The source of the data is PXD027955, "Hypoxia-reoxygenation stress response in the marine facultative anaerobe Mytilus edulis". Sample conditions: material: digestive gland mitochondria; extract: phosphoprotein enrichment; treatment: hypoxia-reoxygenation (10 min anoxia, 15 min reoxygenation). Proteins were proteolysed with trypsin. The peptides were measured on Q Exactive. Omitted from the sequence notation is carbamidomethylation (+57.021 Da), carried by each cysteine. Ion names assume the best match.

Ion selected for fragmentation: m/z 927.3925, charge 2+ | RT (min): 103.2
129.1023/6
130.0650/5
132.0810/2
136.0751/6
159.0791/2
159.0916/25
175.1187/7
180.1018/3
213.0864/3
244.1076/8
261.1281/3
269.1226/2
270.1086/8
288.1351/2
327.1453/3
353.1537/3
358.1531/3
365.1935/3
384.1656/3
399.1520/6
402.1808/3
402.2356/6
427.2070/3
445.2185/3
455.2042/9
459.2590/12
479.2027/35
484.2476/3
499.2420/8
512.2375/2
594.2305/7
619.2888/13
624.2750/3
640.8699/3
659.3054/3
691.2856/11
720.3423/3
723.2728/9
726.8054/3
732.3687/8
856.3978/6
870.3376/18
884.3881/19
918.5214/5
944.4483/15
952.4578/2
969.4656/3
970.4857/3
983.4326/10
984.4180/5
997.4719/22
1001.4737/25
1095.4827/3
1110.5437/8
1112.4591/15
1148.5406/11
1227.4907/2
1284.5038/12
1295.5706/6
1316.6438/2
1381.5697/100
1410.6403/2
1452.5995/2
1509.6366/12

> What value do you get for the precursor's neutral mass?
The neutral mass is 1852.770 Da, from (m/z − 1.00728) × 2.

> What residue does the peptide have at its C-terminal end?
The residue is arginine (R).

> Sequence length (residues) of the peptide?
Residues: 17.

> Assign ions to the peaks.
b2	159.0791
imm W	159.0916
y1	175.1187
WG internal	244.1076
PGD internal	270.1086
TW internal	288.1351
b3-H2O	327.1453
b4-H2O	384.1656
PGDE internal	399.1520
b4	402.1808
b5-H2O	455.2042
y4	479.2027
PGDEL internal	512.2375
y5	594.2305
PGDELF internal	659.3054
y12++	691.2856
y6	723.2728
y13++	726.8054
y7	870.3376
y8	983.4326
y9	1112.4591
y10	1227.4907
y11	1284.5038
y12	1381.5697
y13	1452.5995
y14	1509.6366

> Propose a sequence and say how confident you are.
GTWGAPGDELFEDGSCR - 0.99

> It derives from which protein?
Programmed cell death protein 4 (MEDL_41534, A0A8S3T5C1), residues 153 to 169; the same sequence is also encoded elsewhere (other genes: 1).

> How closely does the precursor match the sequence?
Theoretical m/z 927.3916; mass error +1.0 ppm.